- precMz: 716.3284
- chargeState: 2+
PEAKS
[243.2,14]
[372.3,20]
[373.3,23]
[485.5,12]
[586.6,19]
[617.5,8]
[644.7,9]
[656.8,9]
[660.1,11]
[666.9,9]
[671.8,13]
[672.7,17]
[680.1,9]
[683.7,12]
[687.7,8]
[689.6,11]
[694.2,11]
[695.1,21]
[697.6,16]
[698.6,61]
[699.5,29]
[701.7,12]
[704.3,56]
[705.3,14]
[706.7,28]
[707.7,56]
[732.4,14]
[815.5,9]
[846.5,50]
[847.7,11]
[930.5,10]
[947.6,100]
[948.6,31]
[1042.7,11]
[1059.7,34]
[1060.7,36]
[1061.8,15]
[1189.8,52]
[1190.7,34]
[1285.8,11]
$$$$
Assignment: IEEITNDDEPEK
Confidence: 99%
Formula: C59H94N14O27
Precursor mass error: +0.7 ppm
Explained intensity: 62%
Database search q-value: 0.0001
Protein: FK506-binding protein (SELMODRAFT_428238, D8T268)
Peak identities:
ion	m/z
y3	373.3
y5	617.5
y6	732.4
y7	846.5
y8	947.6
y9	1060.7
y10	1189.8
y11++	660.1
b2	243.2
b3	372.3
b4	485.5
b5	586.6
b7	815.5
b8	930.5
b9	1059.7
b11	1285.8
y9-H2O or b9-NH3	1042.7
precursor-H2O++	707.7
y7 isotope	847.7
y8 isotope	948.6
y9 isotope	1061.8
y10 isotope	1190.7

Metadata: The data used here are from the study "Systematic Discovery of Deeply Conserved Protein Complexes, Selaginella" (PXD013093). Species of origin: Selaginella moellendorffii. The sample: run type: fraction series; material: green tissue; extract: native protein extract, size exclusion chromatography; fraction: SEC fraction 20. Cleavage enzyme: trypsin. MS used: Orbitrap Fusion Lumos. Expect fragment mass errors of up to 0.5 m/z.